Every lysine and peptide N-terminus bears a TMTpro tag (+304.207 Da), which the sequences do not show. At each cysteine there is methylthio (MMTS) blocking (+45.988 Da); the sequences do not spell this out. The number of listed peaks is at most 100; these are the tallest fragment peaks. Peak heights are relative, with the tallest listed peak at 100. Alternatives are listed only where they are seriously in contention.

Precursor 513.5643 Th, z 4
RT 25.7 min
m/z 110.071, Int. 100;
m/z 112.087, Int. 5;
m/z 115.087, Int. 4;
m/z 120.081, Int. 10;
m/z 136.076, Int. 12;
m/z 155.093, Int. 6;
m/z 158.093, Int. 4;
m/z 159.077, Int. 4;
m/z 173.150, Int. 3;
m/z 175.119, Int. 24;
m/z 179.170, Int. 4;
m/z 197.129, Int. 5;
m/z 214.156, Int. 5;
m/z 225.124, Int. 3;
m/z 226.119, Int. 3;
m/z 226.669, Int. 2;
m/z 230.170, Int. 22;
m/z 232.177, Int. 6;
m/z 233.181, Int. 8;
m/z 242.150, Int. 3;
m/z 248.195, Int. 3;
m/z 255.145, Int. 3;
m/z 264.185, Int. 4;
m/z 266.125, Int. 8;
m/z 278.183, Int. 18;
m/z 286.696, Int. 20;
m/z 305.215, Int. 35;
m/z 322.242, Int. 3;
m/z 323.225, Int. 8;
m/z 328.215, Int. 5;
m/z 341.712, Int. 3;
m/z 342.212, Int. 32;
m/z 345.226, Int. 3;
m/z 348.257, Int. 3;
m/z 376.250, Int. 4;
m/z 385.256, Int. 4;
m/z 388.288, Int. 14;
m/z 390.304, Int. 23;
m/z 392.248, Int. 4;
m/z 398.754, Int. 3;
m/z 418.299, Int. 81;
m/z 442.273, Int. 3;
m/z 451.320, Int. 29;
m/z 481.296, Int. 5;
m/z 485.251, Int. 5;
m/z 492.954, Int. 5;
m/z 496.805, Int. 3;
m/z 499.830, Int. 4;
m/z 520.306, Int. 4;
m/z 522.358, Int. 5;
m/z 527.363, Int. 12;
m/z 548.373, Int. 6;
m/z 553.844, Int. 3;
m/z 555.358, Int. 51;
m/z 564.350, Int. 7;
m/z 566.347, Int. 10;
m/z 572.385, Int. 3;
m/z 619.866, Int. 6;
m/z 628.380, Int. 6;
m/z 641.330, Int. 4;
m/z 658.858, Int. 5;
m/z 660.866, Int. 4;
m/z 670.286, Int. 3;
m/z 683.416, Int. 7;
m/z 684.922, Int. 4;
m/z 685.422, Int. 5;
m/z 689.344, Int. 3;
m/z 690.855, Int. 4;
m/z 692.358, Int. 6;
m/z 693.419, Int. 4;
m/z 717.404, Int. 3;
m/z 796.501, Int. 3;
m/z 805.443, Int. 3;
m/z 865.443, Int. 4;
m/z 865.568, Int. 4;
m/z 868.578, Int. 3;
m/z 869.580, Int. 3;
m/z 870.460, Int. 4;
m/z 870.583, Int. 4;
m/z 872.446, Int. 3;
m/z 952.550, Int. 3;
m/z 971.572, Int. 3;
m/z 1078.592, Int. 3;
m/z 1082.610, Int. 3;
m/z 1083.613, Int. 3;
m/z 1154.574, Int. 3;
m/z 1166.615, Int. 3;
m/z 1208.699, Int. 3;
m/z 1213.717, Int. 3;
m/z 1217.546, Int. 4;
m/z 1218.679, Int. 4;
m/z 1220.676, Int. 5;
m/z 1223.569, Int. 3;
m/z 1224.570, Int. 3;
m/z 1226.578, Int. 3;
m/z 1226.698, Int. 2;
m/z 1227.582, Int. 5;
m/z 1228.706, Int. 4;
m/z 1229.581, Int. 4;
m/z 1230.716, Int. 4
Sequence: IHQLQEKDK (99%)
Theoretical neutral mass: 2050.2357 Da
Error: -3.7 ppm
Intensity explained: 55%
Bonds covered: 8 of 8
Protein: Kinectin (KTN1, Q86UP2)
Species: Homo sapiens
Precursor neutral mass: 2050.228 Da
Marked peaks: 110.071 is H immonium | 214.156 is internal QL-CO | 242.150 is internal QL | 266.125 is internal HQ | 278.183 is b(2)++ | 305.215 is intact tag | 342.212 is b(3)++ | 390.304 is a(1) | 398.754 is b(4)++ | 418.299 is b(1) | 451.320 is y(1) | 499.830 is y(3)++ | 527.363 is a(2) | 555.358 is b(2) | 564.350 is y(4)++ | 566.347 is y(2) | 619.866 is y(5)-NH3++ | 628.380 is y(5)++ | 683.416 is b(3) | 684.922 is y(6)++ | 685.422 is y(6)++ M+1 | 796.501 is b(4) | 805.443 is internal QEKD

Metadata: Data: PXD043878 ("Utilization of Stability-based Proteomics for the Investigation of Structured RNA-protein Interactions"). Source species: Homo sapiens. Sample details: strain: LNCaP; material: nuclear lysate. The protein sample was treated with trypsin for digestion. Fragmentation: HCD; instrument: Orbitrap Exploris 480.